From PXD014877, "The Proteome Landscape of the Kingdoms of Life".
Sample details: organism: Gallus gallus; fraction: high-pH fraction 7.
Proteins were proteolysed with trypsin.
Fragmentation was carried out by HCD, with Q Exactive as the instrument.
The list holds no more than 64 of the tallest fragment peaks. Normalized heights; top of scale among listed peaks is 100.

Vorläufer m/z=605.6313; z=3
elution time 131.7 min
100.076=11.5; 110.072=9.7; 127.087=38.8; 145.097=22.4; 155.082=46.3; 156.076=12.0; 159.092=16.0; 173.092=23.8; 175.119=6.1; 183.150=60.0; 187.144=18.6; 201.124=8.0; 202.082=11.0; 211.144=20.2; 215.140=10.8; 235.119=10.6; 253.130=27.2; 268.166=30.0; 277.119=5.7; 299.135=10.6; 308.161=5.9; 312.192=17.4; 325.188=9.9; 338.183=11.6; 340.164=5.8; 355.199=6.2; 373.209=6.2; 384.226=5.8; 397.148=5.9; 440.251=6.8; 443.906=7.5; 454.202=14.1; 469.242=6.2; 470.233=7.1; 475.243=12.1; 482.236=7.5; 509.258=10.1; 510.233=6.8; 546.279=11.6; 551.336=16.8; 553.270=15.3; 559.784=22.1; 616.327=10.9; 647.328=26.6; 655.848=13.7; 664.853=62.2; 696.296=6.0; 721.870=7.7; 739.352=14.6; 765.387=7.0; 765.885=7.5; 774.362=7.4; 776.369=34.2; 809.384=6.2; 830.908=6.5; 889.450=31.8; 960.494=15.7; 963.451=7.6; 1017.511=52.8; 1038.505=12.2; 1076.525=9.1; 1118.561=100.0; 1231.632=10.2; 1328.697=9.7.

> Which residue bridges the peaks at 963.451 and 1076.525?
The step is 113.074; leucine or isoleucine (L/I) has residue mass 113.084 and matches it.

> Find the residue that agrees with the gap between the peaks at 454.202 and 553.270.
Spacing 99.068 -> valine (V), residue mass 99.068.

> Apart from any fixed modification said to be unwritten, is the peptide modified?
No modifications to list.

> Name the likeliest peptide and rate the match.
GPLGDSHLGEIWVNSPH
Est. probability: 99%

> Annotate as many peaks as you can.
| m/z | ion |
|---|---|
| 110.072 | imm(H) |
| 127.087 | a2 |
| 155.082 | b2 |
| 156.076 | y1 |
| 159.092 | imm(W) |
| 235.119 | y2-H2O |
| 253.130 | y2 |
| 268.166 | b3 |
| 299.135 | internal-NSP |
| 325.188 | b4 |
| 338.183 | internal-SHL |
| 340.164 | y3 |
| 397.148 | internal-GDSH |
| 454.202 | y4 |
| 482.236 | b10(2+) |
| 553.270 | y5 |
| 739.352 | y6 |
| 774.362 | y14(2+) |
| 830.908 | y15(2+) |
| 963.451 | b10 |
| 1038.505 | y9 |
| 1076.525 | b11 |

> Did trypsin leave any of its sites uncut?
No, none.

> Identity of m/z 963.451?
For m/z 963.451, the assignment is b10: the first 10 residues (GPLGDSHLGE), charge 1+.